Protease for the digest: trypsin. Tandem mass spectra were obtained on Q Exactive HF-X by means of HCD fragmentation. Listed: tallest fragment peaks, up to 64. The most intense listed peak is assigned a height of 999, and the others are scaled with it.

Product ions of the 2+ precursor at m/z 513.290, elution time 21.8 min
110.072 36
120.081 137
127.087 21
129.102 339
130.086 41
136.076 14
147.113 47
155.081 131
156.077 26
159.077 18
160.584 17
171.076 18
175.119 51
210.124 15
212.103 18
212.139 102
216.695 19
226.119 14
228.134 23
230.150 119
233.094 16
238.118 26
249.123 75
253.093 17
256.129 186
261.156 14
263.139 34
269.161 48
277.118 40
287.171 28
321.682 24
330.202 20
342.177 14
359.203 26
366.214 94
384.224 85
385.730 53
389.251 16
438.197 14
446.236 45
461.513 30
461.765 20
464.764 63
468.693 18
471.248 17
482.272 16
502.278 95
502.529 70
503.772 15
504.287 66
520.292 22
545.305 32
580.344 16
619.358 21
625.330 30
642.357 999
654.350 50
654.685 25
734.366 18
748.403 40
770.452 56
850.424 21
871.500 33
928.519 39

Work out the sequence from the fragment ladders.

The neutral mass calculated from the precursor m/z 513.290 and charge 2+ is 1024.565 Da.

The y ions, taken from the C-terminus, build up from water plus a proton (19.018):
y1 175.119: +156.101 = R
y3 359.203: +184.084 = perhaps P + S (order unknown)
y4 446.236: +87.033 = S
y5 545.305: +99.069 = V
y6 642.357: +97.052 = P
y7 770.452: +128.095 = K
y8 871.500: +101.048 = T
y9 928.519: +57.019 = G
Last y ion to whole peptide (MH+): 97.05 = P

Stepping through the b ions from the N-terminus, beginning from a proton (1.007):
b2 155.081: +154.074 = perhaps G + P (order unknown)
b3 256.129: +101.048 = T
b4 384.224: +128.095 = K
b6 580.344: +196.120 = perhaps P + V (order unknown)

Putting the steps together: PGTKPVS<184.084>R. This is not a full sequence.

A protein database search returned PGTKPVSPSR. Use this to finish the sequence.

The gap of 184.084 is PS, calculated 184.085.
Peptide mass: 1024.567 Da (calculated).

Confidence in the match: very strong
Fragment ions:
- 642.357: y6
- 256.129: b3
- 155.081: b2
- 230.150: int TK
- 212.139: int TK-H2O
- 366.214: b4-H2O
- 384.224: b4
- 504.287: precursor-H2O++
- 464.764: y9++
- 770.452: y7
- 385.730: y7++
- 175.119: y1
- 269.161: int GTK-H2O
- 446.236: y4
- 928.519: y9
- 871.500: y8
- 545.305: y5
- 625.330: y6-NH3
- 287.171: int GTK
- 359.203: y3
- 238.118: b3-H2O
- 321.682: y6++
- 228.134: a3
- 127.087: a2
- 159.077: int GT
- 580.344: b6
- 342.177: y3-NH3